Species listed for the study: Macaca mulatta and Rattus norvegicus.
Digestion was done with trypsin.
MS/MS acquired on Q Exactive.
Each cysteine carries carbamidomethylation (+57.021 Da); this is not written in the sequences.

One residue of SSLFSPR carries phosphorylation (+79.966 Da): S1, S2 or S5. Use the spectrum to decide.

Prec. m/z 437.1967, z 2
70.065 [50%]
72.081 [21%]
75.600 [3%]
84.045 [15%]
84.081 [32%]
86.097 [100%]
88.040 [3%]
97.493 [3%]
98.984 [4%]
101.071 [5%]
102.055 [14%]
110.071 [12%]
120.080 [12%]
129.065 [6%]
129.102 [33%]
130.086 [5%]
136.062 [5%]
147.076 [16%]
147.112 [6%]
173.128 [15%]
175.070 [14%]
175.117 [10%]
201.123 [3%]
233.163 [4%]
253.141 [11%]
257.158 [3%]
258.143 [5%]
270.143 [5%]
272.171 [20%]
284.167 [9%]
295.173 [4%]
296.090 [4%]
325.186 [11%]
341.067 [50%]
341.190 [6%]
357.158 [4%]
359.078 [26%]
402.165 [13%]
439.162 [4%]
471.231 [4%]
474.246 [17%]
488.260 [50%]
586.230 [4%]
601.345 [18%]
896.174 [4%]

The modified site is S5, giving SSLFS[+79.9663]PR. Agreement with b2 at 175.070, y3 at 439.162 and y4 at 586.230 is found for S5 but not for S2. There is a fit between b2 at 175.070, y3 at 439.162 and y4 at 586.230 and S5, and none between b2 at 175.070, y3 at 439.162 and y4 at 586.230 and S1.

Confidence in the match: very high
Explained peaks: y1 = 175.117; y2 = 272.171; y3 = 439.162; y4 = 586.230; b2 = 175.070; y3-H3PO4 = 341.190; y4-H3PO4 = 488.260; y5-H3PO4 = 601.345; b3-H2O = 270.143; a2 = 147.076; SL-CO internal = 173.128; SL internal = 201.123; P immonium = 70.065; L/I immonium = 86.097; F immonium = 120.080